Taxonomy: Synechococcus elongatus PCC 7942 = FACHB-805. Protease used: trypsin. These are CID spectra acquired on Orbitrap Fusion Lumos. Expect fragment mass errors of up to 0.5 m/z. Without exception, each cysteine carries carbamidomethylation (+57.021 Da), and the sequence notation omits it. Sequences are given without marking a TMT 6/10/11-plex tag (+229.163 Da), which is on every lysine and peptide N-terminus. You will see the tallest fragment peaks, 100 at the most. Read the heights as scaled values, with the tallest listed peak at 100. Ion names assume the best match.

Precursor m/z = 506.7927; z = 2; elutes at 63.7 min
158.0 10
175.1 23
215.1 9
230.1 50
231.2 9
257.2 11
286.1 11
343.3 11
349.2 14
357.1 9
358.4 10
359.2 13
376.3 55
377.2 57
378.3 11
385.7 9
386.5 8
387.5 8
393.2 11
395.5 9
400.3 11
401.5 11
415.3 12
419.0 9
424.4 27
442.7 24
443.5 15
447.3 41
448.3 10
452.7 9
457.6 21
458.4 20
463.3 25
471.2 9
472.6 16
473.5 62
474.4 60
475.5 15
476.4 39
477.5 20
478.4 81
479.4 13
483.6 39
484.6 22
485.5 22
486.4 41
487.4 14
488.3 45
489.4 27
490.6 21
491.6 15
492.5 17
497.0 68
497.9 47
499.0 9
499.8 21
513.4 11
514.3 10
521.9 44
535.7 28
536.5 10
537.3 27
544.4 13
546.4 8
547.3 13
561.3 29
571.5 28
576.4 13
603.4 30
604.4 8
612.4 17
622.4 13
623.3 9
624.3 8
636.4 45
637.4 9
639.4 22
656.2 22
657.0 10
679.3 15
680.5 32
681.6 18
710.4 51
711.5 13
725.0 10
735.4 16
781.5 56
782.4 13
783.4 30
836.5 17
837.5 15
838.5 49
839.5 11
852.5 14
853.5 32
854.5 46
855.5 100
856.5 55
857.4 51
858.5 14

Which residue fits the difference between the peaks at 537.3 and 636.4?
A difference of 99.1 is observed; it matches valine (V), residue mass 99.1.

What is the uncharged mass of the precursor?
A neutral mass of 1011.571 Da follows from (m/z − 1.00728) × 2.

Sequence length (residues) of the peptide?
Peptide length = 7 residues.

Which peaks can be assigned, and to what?
m/z 175.1: y1 +R
m/z 537.3: y5
m/z 636.4: y6 +V
m/z 377.2: b1 +F
m/z 476.4: b2 +V
m/z 639.4: b3 +Y
m/z 710.4: b4 +A
m/z 781.5: b5 +A
m/z 838.5: b6 +G
m/z 349.2: a1
m/z 378.3: b1 M+1
m/z 637.4: y6 M+1
m/z 711.5: b4 M+1
m/z 782.4: b5 M+1
m/z 839.5: b6 M+1

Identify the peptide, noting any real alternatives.
1) FVYAAGR - 99%